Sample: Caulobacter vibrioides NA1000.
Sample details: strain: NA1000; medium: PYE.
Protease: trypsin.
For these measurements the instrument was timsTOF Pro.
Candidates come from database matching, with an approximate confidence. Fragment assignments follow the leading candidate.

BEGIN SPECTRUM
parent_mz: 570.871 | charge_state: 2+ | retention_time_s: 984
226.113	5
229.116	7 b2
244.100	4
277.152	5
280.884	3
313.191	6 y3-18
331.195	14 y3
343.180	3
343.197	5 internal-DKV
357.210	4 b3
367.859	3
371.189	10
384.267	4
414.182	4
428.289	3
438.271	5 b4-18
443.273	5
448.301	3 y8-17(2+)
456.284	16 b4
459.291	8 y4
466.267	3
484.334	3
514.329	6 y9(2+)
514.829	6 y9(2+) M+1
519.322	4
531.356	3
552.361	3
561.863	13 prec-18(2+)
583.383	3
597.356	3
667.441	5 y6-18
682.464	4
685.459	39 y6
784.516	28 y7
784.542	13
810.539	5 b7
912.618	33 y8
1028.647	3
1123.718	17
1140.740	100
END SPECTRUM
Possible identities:
1. IDKVILKPSK: 99%
Modifications: none
Molecular formula: C53H97N13O14
Calculated mass: 1139.7278 Da
Explained intensity: 50%
Backbone bonds with an ion: 6 of 9
Order not fixed by the main ion series: P8-K10